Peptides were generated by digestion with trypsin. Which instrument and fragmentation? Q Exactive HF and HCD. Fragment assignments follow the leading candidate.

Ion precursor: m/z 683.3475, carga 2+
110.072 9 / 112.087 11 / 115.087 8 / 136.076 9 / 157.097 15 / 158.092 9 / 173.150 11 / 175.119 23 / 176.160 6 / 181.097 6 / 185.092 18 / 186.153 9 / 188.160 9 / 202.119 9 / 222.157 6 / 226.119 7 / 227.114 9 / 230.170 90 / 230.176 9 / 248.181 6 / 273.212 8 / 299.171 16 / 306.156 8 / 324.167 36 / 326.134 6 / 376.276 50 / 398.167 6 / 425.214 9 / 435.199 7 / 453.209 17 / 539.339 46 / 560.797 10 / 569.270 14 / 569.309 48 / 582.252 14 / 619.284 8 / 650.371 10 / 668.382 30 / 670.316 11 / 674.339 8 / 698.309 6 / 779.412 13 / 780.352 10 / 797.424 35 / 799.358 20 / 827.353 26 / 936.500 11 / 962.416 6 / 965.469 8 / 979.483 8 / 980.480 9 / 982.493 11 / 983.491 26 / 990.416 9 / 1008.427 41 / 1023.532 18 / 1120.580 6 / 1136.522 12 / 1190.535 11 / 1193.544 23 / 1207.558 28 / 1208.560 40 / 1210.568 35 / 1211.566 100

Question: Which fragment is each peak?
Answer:
- y1 +K[TMT6plex], 376.276
- y2 +Y, 539.339
- y3 +E, 668.382
- y4 +E, 797.424
- y7++ +PSR, 569.309
- b3 +[Acetyl]-GEP, 326.134
- b5 +SR, 569.270
- b6 +E, 698.309
- b7 +E, 827.353
- b8 +Y, 990.416
- y3-H2O, 650.371
- y4-H2O, 779.412
- y5-NH3, 936.500
- y6-NH3, 1023.532
- y7-NH3, 1120.580
- y7-NH3++, 560.797
- a6, 670.316
- a7, 799.358
- a8, 962.416
- p-H2O++, 674.339
- imm(R-NH3), 112.087
- imm(Y), 136.076
- tag ion, 230.170

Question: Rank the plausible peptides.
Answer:
* [Acetyl]-GEPSREEYK[TMT6plex] (confidence 99%)

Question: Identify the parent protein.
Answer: MIF4G domain-containing protein (MIF4GD, A9UHW6), residues 2 to 10.

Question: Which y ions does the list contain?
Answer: y1, y2, y3, y4 and y7.